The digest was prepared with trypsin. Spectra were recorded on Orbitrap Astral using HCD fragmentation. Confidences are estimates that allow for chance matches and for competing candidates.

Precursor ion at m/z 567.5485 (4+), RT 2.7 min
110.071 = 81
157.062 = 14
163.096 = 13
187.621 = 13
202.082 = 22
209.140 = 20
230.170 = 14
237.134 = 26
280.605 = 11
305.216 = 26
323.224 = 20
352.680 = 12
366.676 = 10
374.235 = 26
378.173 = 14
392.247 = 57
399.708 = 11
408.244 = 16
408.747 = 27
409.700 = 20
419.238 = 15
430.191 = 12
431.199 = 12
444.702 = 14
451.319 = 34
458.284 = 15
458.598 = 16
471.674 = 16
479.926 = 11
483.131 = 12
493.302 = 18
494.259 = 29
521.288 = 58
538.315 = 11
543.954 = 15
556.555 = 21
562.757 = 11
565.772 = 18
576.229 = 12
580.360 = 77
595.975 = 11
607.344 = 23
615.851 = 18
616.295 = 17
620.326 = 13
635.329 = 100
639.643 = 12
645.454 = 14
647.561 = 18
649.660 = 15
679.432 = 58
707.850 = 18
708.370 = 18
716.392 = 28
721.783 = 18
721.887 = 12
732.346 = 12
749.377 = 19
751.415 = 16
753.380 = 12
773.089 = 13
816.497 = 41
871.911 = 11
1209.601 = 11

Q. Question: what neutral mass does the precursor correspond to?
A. The expression (m/z − 1.00728) × 4 evaluates to 2266.165 Da.

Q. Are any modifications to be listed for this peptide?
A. Yes, this peptide has a TMTpro tag on the N-terminus and a TMTpro tag on K15.

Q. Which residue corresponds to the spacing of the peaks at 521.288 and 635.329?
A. The interval measures 114.041 and matches asparagine (N), residue mass 114.043.

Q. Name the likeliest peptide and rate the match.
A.
#1 [TMTpro]-SENNSSNSDIVHVEK[TMTpro] - 0.99

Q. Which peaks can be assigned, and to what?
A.
| m/z | ion |
|---|---|
| 110.07 | immonium H |
| 202.08 | internal NS |
| 209.14 | internal VH-CO |
| 237.13 | internal VH |
| 305.22 | intact tag |
| 392.25 | b1 |
| 408.75 | y4 2+ |
| 430.19 | internal NSDI |
| 451.32 | y1 |
| 458.28 | y5 2+ |
| 493.30 | a2 |
| 521.29 | b2 |
| 580.36 | y2 |
| 607.34 | a3 |
| 615.85 | y8 2+ |
| 635.33 | b3 |
| 679.43 | y3 |
| 716.39 | y10 2+ |
| 732.35 | b4-NH3 |
| 749.38 | b4 |
| 816.50 | y4 |

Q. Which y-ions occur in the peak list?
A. y1, y2, y3, y4, y5, y8 and y10.

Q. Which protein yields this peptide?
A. Bcl-2-like protein 13 (BCL2L13, Q9BXK5), residues 298 to 312.

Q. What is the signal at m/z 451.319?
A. Ion y1 is the peak at m/z 451.319: the last residue (K), charge 1+.